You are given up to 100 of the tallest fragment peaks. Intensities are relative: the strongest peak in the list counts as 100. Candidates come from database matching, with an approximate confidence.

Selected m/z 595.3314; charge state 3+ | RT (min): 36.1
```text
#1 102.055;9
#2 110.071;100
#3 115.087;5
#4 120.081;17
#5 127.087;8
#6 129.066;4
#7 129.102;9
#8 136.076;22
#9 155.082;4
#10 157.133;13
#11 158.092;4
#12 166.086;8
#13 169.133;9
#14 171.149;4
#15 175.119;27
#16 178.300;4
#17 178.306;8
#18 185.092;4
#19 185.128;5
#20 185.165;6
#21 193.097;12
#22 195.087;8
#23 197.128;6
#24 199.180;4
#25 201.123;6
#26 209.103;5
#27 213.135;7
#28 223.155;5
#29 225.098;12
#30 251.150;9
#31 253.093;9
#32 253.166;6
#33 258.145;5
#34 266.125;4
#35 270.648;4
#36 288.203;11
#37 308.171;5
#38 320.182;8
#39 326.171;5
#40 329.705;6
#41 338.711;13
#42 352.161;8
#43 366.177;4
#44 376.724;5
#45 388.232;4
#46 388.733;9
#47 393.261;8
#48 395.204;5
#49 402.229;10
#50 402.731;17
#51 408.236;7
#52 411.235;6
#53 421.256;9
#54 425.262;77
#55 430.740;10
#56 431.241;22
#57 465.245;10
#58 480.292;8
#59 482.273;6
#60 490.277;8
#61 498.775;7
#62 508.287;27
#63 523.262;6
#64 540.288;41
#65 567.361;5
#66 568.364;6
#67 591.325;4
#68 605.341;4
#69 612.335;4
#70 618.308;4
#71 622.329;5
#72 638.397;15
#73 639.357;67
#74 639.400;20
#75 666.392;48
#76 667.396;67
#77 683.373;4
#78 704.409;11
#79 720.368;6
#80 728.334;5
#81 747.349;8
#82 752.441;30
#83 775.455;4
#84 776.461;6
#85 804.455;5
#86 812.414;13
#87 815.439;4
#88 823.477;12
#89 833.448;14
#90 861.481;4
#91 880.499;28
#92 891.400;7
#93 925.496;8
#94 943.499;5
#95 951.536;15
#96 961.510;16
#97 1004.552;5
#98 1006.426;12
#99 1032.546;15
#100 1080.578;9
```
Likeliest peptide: LGLHSPVEAGAIVDHLR
Confidence: high, 99%
Formula: C79H130N24O23
Calculated mass: 1782.9741 Da
Error: -0.9 ppm
Matched intensity: 58%
Cleavages seen: 13 of 16
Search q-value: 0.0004
Species: Scylla paramamosain
Precursor neutral mass: 1782.972 Da
Labelled peaks: 175.119 y1, 288.203 y2, 425.262 y3, 213.135 y3(2+), 540.288 y4, 270.648 y4(2+), 639.357 y5, 320.182 y5(2+), 752.441 y6, 376.724 y6(2+), 823.477 y7, 880.499 y8, 951.536 y9, 1080.578 y10, 421.256 b4, 508.287 b5, 605.341 b6, 704.409 b7, 833.448 b8, 961.510 b10, 1032.546 b11, 158.092 y1-17, 408.236 y3-17, 523.262 y4-17, 622.329 y5-17, 490.277 b5-18, 815.439 b8-18, 943.499 b10-18, 393.261 a4, 480.292 a5, 1004.552 a11, 129.066 internal AG, 157.133 internal AI-28, 169.133 internal PV-28, 185.092 internal SP, 185.128 internal AI, 197.128 internal PV, 223.155 internal LH-28, 225.098 internal HS, 251.150 internal LH, 253.093 internal DH, 308.171 internal GLH, 326.171 internal PVE, 352.161 internal VDH, 366.177 internal DHL, 395.204 internal GLHS, 465.245 internal IVDH, 102.055 imm(E), 110.071 imm(H)

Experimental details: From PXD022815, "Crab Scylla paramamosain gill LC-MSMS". The sample was sourced from Scylla paramamosain. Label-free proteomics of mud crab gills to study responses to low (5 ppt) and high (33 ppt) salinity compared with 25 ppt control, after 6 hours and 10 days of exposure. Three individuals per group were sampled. Gill proteins extracted with 8 M urea and sonication, cleaned up, separated by SDS-PAGE in five fractions, in-gel trypsin digestion, fractions pooled; C18 nanoLC with 194 min gradient on Orbitrap Fusion Lumos, DDA HCD; MaxQuant LFQ. Protease: trypsin. Mass spectrometer Orbitrap Fusion Lumos, fragmentation HCD.